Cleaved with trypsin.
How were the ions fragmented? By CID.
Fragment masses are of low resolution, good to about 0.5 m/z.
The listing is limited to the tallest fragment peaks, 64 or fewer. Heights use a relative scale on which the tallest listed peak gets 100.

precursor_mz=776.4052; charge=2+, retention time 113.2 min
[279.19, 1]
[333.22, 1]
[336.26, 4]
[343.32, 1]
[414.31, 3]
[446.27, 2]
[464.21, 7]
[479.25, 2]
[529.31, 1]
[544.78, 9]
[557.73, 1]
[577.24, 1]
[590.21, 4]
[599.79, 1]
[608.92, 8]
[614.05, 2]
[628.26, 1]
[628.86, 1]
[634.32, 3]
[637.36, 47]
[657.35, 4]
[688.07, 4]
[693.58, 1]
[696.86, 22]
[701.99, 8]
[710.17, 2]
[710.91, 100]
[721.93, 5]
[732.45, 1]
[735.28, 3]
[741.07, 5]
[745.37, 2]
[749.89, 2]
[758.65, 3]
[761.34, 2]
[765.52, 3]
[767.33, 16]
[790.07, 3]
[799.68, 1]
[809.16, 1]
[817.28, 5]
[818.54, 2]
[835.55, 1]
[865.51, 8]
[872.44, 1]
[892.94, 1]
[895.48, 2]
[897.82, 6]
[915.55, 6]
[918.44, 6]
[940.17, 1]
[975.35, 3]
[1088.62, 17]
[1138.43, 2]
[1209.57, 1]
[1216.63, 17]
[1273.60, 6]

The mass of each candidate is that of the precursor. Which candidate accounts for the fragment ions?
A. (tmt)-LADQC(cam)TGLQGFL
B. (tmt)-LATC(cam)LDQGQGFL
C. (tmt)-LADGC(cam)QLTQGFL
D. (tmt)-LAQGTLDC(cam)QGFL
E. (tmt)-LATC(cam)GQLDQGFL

The peptide is (tmt)-LADQC(cam)TGLQGFL (A).

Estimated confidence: 99%
Fragment ions:
m/z 1216.63: b9
m/z 1088.62: b8
m/z 767.33: p-H2O²⁺
m/z 464.21: y4
m/z 918.44: b6
m/z 1273.60: b10
m/z 817.28: b5
m/z 336.26: y3
m/z 657.35: b4
m/z 975.35: b7
m/z 735.28: y7
m/z 634.32: y6
m/z 414.31: b2
m/z 279.19: y2